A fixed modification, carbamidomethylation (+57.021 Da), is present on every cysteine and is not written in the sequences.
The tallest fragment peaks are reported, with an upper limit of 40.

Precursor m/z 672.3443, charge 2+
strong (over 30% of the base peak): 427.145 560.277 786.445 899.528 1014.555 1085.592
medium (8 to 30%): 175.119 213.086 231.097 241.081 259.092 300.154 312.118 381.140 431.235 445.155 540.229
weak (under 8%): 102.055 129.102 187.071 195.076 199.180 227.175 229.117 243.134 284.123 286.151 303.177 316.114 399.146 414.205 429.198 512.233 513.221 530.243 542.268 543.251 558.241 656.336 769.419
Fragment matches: 175.119 is y(1); 303.177 is y(2); 431.235 is y(3); 560.277 is y(4); 786.445 is y(6); 899.528 is y(7); 1014.555 is y(8); 1085.592 is y(9); 259.092 is b(2); 445.155 is b(4); 558.241 is b(5); 286.151 is y(2)-NH3; 414.205 is y(3)-NH3; 542.268 is y(4)-H2O; 543.251 is y(4)-NH3; 656.336 is y(5)-NH3; 769.419 is y(6)-NH3; 241.081 is b(2)-H2O; 312.118 is b(3)-H2O; 427.145 is b(4)-H2O; 540.229 is b(5)-H2O; 102.055 is a(1); 231.097 is a(2); 530.243 is a(5); 187.071 is internal-AD; 199.180 is internal-LL-CO; 227.175 is internal-LL; 229.117 is internal-DL; 243.134 is internal-LE; 300.154 is internal-ADL; 316.114 is internal-EAD; 429.198 is internal-EADL
Candidate: EEADLLLEQQR
Confidence: very strong, 99%
Modifications: none | Error: +0.9 ppm | Share of listed intensity explained: 91% | Bonds covered: 8 of 10

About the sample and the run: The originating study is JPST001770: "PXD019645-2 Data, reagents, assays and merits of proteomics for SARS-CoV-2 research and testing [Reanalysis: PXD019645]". Enzyme: trypsin. Note that the instrument was Orbitrap Fusion Lumos.